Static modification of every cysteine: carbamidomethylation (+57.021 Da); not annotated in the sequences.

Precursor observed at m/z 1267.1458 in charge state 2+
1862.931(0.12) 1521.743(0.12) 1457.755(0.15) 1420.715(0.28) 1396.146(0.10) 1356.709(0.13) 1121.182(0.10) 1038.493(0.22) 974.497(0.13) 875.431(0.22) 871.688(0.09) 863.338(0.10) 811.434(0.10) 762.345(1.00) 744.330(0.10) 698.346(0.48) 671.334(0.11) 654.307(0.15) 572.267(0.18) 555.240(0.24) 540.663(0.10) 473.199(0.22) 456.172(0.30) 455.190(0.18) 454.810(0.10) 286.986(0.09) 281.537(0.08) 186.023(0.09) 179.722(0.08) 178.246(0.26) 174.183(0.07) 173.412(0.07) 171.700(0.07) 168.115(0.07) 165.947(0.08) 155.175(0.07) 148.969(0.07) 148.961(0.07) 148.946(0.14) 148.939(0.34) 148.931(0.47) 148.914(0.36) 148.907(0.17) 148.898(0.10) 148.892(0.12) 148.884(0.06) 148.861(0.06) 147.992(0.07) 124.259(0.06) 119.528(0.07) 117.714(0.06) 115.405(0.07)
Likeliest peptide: QSAADVVLDITPTAIYLPQM[+15.9949]GGEK
Conf.: strong, 90%
Other contenders: n/a
Mass error: -0.4 ppm
Bond coverage: 7 of 23
Order not shown by the fragments: Q1-D5, L8-T11, P12-I15, P18-K24
Ions assigned: 762.35: y7 | 698.35: y7-64 | 456.17: b5-17 | 1420.72: y13 | 555.24: b6-17 | 1038.49: y9 | 875.43: y8 | 473.20: b5 | 572.27: b6 | 455.19: b5-18 | 1457.76: y14-64 | 654.31: b7-17 | 974.50: y9-64 | 1356.71: y13-64 | 671.33: b7 | 811.43: y8-64 | 744.33: y7-18

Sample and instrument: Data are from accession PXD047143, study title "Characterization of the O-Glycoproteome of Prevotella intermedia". The sample derives from Prevotella intermedia ATCC 25611 = DSM 20706. Proteins were proteolysed with trypsin. Instrument of acquisition: Orbitrap Fusion Lumos.